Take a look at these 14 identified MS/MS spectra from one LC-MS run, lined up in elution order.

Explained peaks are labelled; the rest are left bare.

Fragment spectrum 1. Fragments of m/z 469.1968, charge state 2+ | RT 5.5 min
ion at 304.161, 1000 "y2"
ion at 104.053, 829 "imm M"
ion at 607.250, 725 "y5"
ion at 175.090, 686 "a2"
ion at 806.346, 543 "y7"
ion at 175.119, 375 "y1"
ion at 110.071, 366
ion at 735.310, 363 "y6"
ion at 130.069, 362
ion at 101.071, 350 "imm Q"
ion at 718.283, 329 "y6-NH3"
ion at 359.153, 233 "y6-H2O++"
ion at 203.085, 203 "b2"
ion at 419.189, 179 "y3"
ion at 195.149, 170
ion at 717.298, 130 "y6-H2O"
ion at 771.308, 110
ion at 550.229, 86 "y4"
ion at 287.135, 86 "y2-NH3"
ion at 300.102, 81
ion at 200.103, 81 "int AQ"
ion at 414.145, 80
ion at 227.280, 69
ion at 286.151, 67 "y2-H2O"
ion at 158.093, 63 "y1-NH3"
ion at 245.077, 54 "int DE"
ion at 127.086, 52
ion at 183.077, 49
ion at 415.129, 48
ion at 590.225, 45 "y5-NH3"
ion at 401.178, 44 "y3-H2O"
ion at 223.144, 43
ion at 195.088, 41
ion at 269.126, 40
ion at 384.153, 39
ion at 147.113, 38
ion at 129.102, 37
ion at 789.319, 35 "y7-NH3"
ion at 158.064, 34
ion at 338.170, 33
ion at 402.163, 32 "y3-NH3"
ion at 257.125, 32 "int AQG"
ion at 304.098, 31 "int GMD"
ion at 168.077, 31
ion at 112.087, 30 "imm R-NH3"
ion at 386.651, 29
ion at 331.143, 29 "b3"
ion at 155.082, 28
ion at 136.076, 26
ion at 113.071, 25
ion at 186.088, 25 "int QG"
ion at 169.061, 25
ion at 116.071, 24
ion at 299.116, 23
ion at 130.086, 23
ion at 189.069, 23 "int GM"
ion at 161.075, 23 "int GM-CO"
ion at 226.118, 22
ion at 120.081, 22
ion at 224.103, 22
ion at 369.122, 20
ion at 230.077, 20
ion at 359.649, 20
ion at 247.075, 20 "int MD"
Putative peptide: MAQGMDER (0.99)
Modified residues: none; Precursor error: -0.3 ppm; Matched intensity: 77%; Bonds covered: 7 of 7; Cleavage: one end was not made by the enzyme

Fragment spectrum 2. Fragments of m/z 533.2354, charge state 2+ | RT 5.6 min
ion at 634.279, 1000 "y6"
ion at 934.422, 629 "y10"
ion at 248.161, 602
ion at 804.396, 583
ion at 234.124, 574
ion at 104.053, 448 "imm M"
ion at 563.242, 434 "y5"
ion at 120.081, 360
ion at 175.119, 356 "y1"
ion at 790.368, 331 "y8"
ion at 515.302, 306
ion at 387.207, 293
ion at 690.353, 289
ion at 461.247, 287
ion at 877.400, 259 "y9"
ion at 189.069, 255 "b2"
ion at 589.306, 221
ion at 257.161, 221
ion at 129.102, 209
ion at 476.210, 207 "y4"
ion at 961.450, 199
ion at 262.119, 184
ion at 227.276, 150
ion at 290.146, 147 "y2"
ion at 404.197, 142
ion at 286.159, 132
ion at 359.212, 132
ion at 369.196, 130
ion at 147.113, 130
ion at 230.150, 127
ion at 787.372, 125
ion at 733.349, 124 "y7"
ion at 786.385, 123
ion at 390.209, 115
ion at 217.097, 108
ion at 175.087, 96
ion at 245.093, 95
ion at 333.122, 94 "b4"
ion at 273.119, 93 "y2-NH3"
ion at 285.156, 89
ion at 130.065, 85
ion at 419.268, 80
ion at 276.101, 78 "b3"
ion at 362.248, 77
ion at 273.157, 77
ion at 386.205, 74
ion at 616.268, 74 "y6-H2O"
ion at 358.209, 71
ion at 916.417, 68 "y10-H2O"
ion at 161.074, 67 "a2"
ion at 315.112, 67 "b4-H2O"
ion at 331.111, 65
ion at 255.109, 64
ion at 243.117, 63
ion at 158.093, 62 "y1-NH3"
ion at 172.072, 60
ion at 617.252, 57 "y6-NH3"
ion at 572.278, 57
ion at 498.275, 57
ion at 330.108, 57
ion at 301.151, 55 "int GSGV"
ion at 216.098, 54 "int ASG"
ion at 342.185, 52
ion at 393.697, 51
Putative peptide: MGSGVASGEDR (0.99)
Modified residues: none; Precursor error: +0.5 ppm; Matched intensity: 41%; Bonds covered: 9 of 10; Cleavage: one end was not made by the enzyme

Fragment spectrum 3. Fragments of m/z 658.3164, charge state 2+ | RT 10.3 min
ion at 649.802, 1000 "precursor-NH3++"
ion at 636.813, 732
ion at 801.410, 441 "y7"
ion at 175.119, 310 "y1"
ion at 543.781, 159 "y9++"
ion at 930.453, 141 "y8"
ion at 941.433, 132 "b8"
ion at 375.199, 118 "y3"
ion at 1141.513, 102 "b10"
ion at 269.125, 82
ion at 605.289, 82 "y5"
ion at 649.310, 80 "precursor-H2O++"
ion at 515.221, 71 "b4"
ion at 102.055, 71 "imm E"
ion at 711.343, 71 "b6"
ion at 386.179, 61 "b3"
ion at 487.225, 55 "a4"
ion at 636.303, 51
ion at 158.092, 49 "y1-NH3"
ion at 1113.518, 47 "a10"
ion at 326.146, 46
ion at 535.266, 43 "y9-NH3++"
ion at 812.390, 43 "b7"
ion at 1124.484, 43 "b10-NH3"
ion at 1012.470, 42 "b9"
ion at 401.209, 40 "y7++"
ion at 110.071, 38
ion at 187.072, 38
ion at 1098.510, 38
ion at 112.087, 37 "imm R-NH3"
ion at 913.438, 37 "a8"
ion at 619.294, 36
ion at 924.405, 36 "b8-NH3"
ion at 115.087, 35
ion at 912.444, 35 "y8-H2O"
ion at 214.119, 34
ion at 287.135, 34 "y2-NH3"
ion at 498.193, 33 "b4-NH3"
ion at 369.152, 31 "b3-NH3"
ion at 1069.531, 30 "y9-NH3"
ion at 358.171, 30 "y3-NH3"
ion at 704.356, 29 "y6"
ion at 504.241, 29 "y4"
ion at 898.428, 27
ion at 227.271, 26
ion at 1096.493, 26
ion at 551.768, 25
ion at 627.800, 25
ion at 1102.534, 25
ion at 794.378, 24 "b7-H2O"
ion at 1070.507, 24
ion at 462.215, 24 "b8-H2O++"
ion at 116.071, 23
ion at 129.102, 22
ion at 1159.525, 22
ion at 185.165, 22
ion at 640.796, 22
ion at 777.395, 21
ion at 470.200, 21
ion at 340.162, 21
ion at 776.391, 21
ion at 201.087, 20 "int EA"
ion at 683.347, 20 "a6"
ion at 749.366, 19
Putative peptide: [+43.0058]-GEREPVTEAER (0.85)
Modified residues: carbamylation on the N-terminus; Precursor error: +1.4 ppm; Matched intensity: 71%; Bonds covered: 9 of 10

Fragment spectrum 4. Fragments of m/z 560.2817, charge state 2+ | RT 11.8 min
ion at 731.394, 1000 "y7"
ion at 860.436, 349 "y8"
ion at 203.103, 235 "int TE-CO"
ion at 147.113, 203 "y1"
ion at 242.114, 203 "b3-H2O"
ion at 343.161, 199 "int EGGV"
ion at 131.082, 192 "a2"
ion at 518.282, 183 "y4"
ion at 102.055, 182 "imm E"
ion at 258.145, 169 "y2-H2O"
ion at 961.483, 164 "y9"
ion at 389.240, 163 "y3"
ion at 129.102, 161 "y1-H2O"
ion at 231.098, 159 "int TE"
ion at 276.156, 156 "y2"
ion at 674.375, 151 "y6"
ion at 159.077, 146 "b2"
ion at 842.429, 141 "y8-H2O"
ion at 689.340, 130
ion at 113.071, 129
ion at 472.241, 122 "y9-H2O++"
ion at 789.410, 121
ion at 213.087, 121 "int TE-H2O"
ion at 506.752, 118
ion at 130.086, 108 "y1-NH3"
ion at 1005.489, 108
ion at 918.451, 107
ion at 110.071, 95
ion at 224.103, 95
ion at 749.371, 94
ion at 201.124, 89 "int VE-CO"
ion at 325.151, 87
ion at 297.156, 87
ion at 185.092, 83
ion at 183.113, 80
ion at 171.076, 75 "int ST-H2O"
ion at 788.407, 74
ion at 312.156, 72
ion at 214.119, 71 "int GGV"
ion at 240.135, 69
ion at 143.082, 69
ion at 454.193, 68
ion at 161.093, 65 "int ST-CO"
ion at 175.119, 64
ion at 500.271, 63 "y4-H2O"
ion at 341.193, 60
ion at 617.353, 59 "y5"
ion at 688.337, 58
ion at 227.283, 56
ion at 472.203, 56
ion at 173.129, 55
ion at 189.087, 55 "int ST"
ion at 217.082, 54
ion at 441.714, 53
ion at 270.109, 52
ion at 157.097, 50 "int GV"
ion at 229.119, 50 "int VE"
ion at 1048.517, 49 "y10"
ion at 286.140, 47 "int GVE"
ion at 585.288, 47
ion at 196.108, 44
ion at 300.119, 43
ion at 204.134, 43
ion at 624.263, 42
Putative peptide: ASTEGGVEIEK (0.99)
Modified residues: none; Precursor error: +3.0 ppm; Matched intensity: 68%; Bonds covered: 10 of 10; Cleavage: one end was not made by the enzyme

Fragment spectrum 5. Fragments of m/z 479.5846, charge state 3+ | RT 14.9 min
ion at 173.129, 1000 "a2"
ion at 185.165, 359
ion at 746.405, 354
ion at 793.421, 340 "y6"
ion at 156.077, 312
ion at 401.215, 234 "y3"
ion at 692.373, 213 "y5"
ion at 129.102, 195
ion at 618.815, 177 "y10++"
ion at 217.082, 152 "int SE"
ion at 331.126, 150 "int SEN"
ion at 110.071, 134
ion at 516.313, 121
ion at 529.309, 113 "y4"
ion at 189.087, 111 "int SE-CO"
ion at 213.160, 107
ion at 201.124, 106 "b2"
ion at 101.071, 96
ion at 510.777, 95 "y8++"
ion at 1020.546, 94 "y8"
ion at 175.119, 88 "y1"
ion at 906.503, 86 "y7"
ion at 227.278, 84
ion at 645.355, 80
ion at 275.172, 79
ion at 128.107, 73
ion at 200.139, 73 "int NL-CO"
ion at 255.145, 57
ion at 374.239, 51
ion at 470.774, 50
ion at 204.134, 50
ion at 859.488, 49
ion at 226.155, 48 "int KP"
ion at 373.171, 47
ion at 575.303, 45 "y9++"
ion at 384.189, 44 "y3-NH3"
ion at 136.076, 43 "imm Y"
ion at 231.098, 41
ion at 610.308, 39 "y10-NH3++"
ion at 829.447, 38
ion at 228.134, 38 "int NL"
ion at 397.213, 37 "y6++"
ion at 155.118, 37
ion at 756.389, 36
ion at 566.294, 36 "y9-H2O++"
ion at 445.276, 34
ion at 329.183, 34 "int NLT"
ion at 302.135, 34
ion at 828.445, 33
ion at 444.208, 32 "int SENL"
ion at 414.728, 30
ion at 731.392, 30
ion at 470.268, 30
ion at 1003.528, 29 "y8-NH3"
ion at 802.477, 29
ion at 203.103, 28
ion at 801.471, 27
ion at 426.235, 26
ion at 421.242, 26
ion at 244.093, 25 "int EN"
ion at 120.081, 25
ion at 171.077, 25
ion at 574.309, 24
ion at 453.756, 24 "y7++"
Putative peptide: TVSENLTYKPER (0.99)
Modified residues: none; Precursor error: +0.9 ppm; Matched intensity: 55%; Bonds covered: 9 of 11; Cleavage: one end was not made by the enzyme

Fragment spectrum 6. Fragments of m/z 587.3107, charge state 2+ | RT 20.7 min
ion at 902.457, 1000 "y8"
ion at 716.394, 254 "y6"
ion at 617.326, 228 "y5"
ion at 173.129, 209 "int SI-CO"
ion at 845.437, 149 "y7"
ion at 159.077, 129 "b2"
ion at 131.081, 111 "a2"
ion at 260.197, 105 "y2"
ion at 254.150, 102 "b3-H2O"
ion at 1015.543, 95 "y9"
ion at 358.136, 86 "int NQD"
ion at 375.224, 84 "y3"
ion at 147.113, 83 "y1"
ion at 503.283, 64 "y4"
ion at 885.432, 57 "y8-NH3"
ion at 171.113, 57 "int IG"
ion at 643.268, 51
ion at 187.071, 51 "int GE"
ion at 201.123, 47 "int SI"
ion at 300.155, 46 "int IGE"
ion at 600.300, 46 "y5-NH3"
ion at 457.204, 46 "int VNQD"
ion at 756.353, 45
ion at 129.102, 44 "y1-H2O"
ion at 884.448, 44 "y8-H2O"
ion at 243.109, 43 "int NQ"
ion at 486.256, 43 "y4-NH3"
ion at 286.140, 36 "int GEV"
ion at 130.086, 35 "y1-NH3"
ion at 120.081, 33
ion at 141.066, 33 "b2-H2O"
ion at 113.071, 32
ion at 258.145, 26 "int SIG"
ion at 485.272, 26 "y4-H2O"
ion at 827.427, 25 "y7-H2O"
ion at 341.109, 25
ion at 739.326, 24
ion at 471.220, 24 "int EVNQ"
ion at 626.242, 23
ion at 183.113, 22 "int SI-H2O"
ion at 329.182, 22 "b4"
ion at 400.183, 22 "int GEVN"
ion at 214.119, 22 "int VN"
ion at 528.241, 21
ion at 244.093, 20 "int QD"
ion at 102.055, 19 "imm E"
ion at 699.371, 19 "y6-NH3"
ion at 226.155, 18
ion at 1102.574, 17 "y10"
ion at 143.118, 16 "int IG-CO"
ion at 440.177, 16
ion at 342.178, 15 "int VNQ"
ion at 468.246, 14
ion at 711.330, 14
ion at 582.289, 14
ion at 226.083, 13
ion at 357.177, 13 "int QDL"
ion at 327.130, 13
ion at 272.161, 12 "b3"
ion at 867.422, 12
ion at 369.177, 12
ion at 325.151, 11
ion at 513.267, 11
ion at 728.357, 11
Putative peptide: ASIGEVNQDLK (0.99)
Modified residues: none; Precursor error: +2.7 ppm; Matched intensity: 90%; Bonds covered: 10 of 10; Cleavage: one end was not made by the enzyme

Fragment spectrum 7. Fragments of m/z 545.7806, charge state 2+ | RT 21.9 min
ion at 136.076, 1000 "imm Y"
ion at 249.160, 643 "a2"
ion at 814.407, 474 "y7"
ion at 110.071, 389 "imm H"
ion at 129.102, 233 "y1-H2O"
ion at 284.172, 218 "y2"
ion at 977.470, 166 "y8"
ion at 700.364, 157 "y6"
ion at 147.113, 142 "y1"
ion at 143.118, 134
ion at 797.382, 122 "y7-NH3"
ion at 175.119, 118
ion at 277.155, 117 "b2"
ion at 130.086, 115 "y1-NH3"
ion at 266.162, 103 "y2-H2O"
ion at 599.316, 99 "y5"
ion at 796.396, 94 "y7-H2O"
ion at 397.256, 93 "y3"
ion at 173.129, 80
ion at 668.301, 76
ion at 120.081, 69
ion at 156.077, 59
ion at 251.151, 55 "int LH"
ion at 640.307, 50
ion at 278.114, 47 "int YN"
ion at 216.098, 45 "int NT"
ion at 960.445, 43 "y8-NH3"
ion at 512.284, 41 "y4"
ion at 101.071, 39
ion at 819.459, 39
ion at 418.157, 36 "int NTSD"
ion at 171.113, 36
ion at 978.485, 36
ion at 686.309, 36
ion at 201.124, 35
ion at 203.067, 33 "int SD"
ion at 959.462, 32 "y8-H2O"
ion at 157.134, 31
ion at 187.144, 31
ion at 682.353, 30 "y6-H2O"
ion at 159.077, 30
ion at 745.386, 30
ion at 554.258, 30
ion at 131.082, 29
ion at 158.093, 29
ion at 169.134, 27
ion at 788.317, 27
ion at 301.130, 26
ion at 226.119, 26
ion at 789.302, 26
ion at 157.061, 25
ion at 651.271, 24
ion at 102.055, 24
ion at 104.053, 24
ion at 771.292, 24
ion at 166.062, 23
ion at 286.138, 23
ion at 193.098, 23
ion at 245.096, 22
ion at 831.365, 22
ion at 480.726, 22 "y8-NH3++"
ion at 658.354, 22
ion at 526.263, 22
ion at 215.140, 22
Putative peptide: LYNTSDLHK (0.99)
Modified residues: none; Precursor error: +1.1 ppm; Matched intensity: 76%; Bonds covered: 8 of 8; Cleavage: one end was not made by the enzyme

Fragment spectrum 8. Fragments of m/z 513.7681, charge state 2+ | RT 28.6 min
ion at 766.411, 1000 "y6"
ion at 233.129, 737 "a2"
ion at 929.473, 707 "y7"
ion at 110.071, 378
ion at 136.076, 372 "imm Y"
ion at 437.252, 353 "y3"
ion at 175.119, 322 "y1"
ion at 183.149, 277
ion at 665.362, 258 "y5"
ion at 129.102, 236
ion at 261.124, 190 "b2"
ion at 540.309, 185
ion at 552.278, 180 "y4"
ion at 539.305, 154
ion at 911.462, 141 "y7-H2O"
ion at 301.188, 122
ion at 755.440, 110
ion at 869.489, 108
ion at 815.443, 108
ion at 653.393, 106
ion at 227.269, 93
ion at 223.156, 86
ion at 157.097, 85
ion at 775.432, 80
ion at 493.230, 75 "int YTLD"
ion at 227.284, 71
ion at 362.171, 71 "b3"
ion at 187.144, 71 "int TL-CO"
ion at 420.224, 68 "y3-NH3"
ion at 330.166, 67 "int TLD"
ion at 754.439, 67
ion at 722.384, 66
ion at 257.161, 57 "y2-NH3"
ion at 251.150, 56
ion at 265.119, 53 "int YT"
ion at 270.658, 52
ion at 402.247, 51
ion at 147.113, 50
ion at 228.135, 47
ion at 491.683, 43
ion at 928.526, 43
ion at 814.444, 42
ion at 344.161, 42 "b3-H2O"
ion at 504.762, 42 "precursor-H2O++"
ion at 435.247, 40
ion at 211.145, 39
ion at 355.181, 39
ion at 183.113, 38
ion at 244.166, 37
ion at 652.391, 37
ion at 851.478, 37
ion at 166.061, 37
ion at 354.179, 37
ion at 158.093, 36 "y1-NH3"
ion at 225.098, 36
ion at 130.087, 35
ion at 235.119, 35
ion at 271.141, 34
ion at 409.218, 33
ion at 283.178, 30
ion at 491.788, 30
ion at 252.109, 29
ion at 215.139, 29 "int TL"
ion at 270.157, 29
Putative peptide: PYTLDYVR (0.99)
Modified residues: none; Precursor error: +3.4 ppm; Matched intensity: 59%; Bonds covered: 6 of 7

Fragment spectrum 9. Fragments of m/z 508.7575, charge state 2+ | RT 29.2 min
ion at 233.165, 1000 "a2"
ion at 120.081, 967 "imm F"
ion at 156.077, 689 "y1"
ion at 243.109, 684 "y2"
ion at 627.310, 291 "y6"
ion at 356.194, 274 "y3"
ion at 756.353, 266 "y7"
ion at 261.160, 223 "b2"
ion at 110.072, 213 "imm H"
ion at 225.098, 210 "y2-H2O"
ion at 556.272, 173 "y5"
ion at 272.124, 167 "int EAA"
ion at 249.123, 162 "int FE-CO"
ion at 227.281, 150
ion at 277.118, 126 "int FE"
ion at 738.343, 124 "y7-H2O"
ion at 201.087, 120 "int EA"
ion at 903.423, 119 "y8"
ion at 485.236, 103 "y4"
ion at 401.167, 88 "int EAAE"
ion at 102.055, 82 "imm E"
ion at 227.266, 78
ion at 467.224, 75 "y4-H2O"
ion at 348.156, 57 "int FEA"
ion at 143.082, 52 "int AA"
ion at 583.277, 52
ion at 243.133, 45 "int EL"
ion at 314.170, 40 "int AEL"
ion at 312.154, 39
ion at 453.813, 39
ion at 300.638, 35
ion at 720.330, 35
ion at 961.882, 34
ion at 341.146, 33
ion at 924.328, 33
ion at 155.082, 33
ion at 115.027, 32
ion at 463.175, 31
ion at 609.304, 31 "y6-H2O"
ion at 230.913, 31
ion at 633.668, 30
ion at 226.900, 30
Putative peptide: IFEAAELSH (0.99)
Modified residues: none; Precursor error: +2.9 ppm; Matched intensity: 90%; Bonds covered: 8 of 8; Cleavage: one end was not made by the enzyme

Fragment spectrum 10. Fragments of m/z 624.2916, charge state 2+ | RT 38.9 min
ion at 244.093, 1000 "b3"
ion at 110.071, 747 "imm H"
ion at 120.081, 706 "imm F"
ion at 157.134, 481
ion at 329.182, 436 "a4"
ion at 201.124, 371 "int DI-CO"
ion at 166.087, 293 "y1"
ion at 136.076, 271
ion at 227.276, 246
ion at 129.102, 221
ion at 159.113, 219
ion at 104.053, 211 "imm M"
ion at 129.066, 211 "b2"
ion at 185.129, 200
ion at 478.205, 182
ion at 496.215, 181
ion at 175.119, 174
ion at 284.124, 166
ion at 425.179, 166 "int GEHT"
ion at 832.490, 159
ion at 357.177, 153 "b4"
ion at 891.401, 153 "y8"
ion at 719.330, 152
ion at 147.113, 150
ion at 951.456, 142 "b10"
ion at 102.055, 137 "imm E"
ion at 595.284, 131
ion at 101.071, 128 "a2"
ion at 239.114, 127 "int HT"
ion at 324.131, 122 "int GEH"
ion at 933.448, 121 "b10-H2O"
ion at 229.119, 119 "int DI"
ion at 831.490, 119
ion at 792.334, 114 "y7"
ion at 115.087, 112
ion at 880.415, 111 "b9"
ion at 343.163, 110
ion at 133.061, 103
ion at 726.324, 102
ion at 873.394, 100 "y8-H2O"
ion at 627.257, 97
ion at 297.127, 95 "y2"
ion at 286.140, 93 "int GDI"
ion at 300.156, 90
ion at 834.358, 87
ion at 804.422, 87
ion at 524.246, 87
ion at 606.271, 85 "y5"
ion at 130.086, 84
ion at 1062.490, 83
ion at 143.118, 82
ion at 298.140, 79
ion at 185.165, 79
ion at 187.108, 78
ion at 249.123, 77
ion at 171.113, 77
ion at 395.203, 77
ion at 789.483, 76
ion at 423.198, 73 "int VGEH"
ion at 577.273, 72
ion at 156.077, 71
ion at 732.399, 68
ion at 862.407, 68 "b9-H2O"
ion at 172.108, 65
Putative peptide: AGDIVGEHTAMF (0.99)
Modified residues: none; Precursor error: +2.7 ppm; Matched intensity: 55%; Bonds covered: 8 of 11; Cleavage: one end was not made by the enzyme

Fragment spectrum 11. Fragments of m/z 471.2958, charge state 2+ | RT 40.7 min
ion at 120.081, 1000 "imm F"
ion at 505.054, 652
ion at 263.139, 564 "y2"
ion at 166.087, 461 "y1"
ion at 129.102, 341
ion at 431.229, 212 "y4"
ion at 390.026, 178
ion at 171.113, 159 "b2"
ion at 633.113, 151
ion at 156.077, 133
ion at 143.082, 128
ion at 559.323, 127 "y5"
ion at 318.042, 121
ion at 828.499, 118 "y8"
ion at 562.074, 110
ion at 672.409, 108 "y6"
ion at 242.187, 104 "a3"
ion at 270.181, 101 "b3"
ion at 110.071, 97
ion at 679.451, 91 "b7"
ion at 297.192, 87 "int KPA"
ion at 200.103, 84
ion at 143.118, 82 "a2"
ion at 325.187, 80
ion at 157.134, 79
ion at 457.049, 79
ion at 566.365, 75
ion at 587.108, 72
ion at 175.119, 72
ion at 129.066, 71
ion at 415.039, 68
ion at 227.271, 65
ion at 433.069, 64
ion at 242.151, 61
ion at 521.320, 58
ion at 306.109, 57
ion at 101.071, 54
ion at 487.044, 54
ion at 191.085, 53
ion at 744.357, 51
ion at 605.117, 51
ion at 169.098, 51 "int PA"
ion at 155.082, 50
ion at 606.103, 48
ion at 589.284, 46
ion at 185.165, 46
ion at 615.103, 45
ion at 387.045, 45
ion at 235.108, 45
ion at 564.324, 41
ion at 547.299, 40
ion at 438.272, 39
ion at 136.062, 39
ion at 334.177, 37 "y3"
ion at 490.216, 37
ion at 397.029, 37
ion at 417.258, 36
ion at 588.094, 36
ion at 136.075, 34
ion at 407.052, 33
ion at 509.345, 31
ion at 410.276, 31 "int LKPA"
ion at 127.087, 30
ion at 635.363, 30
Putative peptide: LGVLKPAPF (0.99)
Modified residues: none; Precursor error: +2.6 ppm; Matched intensity: 46%; Bonds covered: 8 of 8; Cleavage: one end was not made by the enzyme

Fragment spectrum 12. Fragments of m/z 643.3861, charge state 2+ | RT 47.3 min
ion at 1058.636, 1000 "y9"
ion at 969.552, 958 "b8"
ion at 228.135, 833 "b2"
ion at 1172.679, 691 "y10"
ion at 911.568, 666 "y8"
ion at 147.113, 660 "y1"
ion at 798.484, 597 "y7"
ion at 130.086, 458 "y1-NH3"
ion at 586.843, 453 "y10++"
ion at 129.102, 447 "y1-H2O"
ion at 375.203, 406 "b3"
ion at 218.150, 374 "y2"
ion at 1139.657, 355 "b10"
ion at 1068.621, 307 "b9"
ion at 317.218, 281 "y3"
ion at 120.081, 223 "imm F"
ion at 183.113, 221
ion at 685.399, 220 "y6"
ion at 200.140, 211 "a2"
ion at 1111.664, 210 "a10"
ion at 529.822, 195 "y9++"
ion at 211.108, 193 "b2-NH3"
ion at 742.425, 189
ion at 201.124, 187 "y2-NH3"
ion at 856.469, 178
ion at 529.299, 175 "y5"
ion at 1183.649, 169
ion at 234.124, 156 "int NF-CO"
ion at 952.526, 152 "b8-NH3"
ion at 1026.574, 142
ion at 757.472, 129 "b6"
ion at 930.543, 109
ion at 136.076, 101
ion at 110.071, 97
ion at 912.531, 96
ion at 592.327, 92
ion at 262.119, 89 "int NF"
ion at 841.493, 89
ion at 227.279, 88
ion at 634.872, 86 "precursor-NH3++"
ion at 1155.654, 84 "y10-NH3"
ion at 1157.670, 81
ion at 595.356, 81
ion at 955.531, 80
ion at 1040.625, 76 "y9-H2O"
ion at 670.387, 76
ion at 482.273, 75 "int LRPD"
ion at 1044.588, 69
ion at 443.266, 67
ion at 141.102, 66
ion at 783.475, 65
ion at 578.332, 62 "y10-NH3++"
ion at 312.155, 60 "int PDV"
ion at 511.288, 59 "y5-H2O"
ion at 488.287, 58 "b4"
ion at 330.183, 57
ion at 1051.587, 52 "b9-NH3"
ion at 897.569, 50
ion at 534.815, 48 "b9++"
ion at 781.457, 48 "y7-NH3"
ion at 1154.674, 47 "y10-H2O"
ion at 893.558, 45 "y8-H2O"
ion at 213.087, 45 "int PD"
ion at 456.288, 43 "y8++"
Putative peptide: INFLLRPDVAK (0.99)
Modified residues: none; Precursor error: +1.7 ppm; Matched intensity: 84%; Bonds covered: 9 of 10; Cleavage: one end was not made by the enzyme

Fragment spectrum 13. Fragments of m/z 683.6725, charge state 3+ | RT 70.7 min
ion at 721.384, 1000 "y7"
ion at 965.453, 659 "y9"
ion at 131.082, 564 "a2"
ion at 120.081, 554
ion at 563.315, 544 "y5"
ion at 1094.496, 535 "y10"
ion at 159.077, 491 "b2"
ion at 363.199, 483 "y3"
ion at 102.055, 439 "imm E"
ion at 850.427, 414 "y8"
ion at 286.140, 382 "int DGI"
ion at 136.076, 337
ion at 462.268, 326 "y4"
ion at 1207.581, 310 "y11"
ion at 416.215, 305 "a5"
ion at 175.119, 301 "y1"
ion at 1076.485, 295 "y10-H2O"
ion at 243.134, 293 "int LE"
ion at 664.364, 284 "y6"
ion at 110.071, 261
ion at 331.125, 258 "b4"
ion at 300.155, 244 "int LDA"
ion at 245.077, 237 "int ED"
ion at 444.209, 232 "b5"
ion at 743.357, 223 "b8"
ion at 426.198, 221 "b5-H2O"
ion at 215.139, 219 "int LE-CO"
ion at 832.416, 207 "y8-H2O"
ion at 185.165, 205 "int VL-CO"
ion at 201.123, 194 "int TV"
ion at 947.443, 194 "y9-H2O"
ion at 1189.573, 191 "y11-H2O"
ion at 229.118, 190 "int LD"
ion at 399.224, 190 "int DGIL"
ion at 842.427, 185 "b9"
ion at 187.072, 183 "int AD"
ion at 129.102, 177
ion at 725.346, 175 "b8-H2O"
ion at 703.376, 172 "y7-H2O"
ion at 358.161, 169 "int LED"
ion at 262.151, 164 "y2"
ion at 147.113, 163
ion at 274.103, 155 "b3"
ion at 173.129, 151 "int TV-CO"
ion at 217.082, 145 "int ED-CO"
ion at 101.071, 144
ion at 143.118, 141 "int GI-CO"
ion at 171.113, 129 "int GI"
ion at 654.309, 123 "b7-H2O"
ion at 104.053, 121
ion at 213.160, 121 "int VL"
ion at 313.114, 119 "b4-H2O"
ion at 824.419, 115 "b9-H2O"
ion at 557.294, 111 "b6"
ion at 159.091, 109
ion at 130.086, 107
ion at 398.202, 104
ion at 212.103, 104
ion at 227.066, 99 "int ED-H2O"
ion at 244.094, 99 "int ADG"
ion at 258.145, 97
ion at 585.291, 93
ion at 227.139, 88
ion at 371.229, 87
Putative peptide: SADGILDAVLEDEGTTVTSR (0.99)
Modified residues: none; Precursor error: +2.3 ppm; Matched intensity: 84%; Bonds covered: 17 of 19; Cleavage: one end was not made by the enzyme

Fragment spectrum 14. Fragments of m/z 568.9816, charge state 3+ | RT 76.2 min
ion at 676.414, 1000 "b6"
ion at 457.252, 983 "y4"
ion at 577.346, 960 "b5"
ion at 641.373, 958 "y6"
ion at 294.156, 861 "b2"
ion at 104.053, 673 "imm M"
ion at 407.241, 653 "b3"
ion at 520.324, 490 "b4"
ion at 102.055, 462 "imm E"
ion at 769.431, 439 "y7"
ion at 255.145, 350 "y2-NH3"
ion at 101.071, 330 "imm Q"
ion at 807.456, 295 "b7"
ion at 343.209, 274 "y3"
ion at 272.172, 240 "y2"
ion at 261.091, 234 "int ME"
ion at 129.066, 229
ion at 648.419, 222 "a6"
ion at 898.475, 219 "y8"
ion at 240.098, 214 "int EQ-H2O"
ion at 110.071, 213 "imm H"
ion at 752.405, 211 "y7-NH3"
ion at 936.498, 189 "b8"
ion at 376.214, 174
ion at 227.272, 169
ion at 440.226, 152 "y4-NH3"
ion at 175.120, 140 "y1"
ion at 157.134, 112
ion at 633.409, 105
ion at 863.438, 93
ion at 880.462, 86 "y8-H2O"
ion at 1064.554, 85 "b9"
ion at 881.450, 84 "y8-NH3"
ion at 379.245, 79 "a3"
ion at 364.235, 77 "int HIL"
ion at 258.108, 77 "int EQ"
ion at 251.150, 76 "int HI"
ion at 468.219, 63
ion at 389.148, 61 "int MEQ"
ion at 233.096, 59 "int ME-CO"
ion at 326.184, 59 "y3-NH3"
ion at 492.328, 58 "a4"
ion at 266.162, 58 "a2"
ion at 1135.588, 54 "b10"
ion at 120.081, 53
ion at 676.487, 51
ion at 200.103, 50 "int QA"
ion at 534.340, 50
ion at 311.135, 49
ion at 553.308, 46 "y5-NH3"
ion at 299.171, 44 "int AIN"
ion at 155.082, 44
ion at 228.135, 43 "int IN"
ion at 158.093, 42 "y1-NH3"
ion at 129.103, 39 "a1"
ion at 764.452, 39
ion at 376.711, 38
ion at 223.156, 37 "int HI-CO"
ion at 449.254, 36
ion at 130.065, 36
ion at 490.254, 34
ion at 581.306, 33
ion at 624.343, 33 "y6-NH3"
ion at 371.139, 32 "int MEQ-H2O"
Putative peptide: [+43.0058]-LHILGVMEQAINAPR (0.90)
Modified residues: carbamylation on the N-terminus; Precursor error: +5.2 ppm; Matched intensity: 90%; Bonds covered: 13 of 14

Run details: Proteolysis: trypsin. Fragmentation type: HCD.